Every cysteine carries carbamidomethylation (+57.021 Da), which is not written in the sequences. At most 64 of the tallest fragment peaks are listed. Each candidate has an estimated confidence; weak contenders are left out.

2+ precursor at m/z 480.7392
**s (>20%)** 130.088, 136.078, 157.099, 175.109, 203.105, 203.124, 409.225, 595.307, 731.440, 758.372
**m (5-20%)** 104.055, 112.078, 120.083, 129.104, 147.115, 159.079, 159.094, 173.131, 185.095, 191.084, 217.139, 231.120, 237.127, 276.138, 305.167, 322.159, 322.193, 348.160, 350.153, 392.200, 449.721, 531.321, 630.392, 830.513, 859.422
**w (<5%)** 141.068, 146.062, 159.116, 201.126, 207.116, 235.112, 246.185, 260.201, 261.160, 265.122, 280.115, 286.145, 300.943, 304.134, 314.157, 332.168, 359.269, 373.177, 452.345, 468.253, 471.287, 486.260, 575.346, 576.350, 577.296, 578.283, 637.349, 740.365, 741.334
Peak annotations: 322.19: y2 +FR, 409.23: y3 +S, 595.31: y4 +W, 758.37: y5 +Y, 859.42: y6 +T, 203.11: b2 +TT, 305.17: y2-NH3, 392.20: y3-NH3, 577.30: y4-H2O, 578.28: y4-NH3, 740.37: y5-H2O, 185.10: b2-H2O, 348.16: b3-H2O, 175.11: a2, 207.12: internal SF-CO, 235.11: internal SF, 237.13: internal TY-CO, 265.12: internal TY, 322.16: internal YW-CO, 350.15: internal YW, 120.08: immonium F, 136.08: immonium Y, 159.09: immonium W
Suggested sequence: TTYWSFR - 99%
Modifications: none
Elemental formula: C46H61N11O12
Calculated mass: 959.4501 Da
Error: +14.3 ppm
Neutral mass: 959.464 Da
Looks chimeric with: MVTVGDIVK [z=2] - 147.12: y1, 231.12: b2, 246.19: y2, 332.17: b3, 359.27: y3, 531.32: y5, 630.39: y6, 731.44: y7, 830.51: y8

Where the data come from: Conditions of this sample: material: bacterial cells; medium: meat simulation medium; time: exponential growth phase. The peptides result from digestion with trypsin. MS instrument: Q Exactive HF-X | fragmentation: HCD.